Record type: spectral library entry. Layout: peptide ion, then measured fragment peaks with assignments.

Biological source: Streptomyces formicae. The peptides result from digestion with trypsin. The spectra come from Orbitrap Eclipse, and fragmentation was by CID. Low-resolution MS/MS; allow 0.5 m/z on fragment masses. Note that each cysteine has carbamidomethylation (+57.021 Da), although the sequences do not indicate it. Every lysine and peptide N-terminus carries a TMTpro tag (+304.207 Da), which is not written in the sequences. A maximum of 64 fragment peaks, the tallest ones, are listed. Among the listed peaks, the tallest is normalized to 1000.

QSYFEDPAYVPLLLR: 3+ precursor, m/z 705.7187
392.11; 96
415.72; 55
433.27; 71 b1
480.21; 43
480.66; 39
520.23; 41 b2
521.28; 894 y9++
521.85; 330
528.69; 46
529.10; 48
537.65; 141
538.25; 37
578.88; 182 y10++
579.38; 114
586.16; 406 b7++
586.72; 164
611.43; 1000 y5
612.45; 212 y5 isotope
612.90; 76 b8-H2O++
621.34; 89
621.94; 822 b8++
631.87; 80
632.38; 62
636.23; 56
642.21; 47
643.37; 53 y11++
645.35; 83
648.73; 36
649.31; 109
657.24; 42
683.36; 254 b3
684.22; 44 b3 isotope
696.39; 68
696.85; 134
710.50; 347 y6
711.46; 82 y6 isotope
752.25; 43
752.83; 714 b10++
753.38; 289
753.87; 34
821.52; 50
830.43; 196 b4
831.38; 44 b4 isotope
873.55; 285 y7
874.49; 116 y7 isotope
914.46; 84 b13++
914.90; 56
922.51; 37
944.57; 95 y8
945.51; 43 y8 isotope
959.50; 225 b5
960.48; 52 b5 isotope
970.96; 79 b14++
1035.58; 33
1041.61; 371 y9
1042.61; 116 y9 isotope
1056.40; 43 b6-H2O
1074.46; 667 b6
1075.48; 229 b6 isotope
1156.72; 89 y10
1242.61; 210 b8
1243.46; 48 b8 isotope
1243.77; 32
1255.73; 50
Certainty: 0.99

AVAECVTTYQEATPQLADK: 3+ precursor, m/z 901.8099
451.45; 114 y1
488.33; 199 y6++
488.93; 143
538.79; 47 y7++
550.79; 75
551.49; 47
559.85; 74
560.52; 48
566.37; 202 y2
567.40; 51 y2 isotope
637.47; 183 y3
638.51; 76 y3 isotope
641.35; 143 b9-H2O++
642.01; 175
694.29; 64
708.76; 90
709.33; 94
750.54; 102 y4
779.30; 564 b11++
780.18; 54
814.40; 165 b12++
815.10; 387
821.91; 185
822.54; 296
842.97; 50
849.43; 55
850.01; 66
856.46; 60
861.86; 57
864.96; 320 b13++
865.65; 923
867.26; 151
875.62; 60
884.20; 122
890.45; 56
934.55; 114 b6
935.59; 69 b6 isotope
975.65; 1000 y6
976.59; 590 y6 isotope
977.63; 130
1034.03; 58 b16++
1034.53; 190
1035.01; 79
1035.57; 110
1036.61; 55
1070.06; 98
1070.57; 58 y16-H2O++
1076.67; 206 y7
1077.67; 142 y7 isotope
1118.48; 71
1129.68; 46 y8-H2O
1136.63; 106 b8
1137.62; 72 b8 isotope
1147.72; 101 y8
1148.70; 78 y8 isotope
1281.68; 44 b9-H2O
1299.67; 133 b9
1300.67; 132 b9 isotope
1428.70; 50
1557.77; 47
1628.81; 49
1728.89; 127 b13
1729.87; 195
1730.86; 73
Certainty: 0.99